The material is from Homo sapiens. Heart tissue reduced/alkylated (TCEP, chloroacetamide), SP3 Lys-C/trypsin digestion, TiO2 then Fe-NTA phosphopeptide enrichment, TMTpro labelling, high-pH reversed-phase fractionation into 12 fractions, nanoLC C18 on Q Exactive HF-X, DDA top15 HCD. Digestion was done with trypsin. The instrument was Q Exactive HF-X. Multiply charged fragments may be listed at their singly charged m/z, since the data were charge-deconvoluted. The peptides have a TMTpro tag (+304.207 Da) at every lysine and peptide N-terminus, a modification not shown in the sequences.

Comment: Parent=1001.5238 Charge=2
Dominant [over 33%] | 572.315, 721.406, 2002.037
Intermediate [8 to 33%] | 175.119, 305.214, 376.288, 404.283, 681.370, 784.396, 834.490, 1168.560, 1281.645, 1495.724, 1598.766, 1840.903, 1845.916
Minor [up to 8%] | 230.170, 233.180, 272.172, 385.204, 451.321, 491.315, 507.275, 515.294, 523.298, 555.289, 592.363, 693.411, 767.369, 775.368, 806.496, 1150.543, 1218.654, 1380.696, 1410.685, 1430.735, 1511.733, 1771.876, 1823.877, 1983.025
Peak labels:
  175.12 y1 +R
  515.29 y5
  572.32 y6 +G
  784.40 y8 +PD
  1168.56 y12
  1281.65 y13 +I
  1410.69 y14 +E
  1511.73 y15 +T
  1598.77 y16 +S
  404.28 b1 +V
  491.32 b2 +S
  592.36 b3 +T
  721.41 b4 +E
  834.49 b5 +I
  1218.65 b9
  1430.74 b11 +PD
  555.29 y6-NH3
  767.37 y8-NH3
  1150.54 y12-H2O
  376.29 a1
  693.41 a4
  806.50 a5
  2002.04 precursor
  305.21 whole tag
Call: VSTEIPASEPDGPSVGR
Assignment confidence: 0.99
Could also be: nothing close
Mods: only the fixed ones; Molecular formula: C79[13C]7H141N21[15N]2O31; Protein's organism: Homo sapiens; Measured neutral mass: 2001.033 Da; Residues whose order the peaks leave open: P6-E9, P10-D11, P13-G16